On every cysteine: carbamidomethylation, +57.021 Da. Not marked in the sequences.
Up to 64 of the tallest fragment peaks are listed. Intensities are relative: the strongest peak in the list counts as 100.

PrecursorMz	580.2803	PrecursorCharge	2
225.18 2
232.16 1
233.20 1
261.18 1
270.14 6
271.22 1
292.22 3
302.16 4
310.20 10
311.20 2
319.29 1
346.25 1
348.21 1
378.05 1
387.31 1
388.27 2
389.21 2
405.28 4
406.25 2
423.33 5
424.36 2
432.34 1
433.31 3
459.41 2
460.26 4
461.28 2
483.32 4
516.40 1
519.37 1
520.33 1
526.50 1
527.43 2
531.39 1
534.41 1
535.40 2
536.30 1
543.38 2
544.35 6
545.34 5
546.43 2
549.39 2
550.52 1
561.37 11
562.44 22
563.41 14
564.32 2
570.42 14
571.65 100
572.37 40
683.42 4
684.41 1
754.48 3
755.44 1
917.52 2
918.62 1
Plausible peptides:
#1 QNYALSHNGR, probability 99%
Modifications: none | Molecular formula: C48H74N18O16 | Calculated monoisotopic mass: 1158.5530 Da | Precursor mass error: -6.0 ppm | Explained intensity: 52% | Cleavages seen: 5 of 9 | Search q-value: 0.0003
Marked peaks:
571.65	p-H2O++
562.44	a5
570.42	y5
460.26	b4-NH3
683.42	y6
483.32	y4
754.48	y7
917.52	y8
388.27	b3-H2O
406.25	b3
461.28	b4-NH3 M+1
684.41	y6 M+1
755.44	y7 M+1
918.62	y8 M+1

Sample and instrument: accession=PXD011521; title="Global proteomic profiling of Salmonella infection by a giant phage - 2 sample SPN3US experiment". Cleavage enzyme: trypsin. The mass spectrometer used for acquisition was LTQ Orbitrap Velos. The fragment scans are low resolution (about ±0.5 m/z).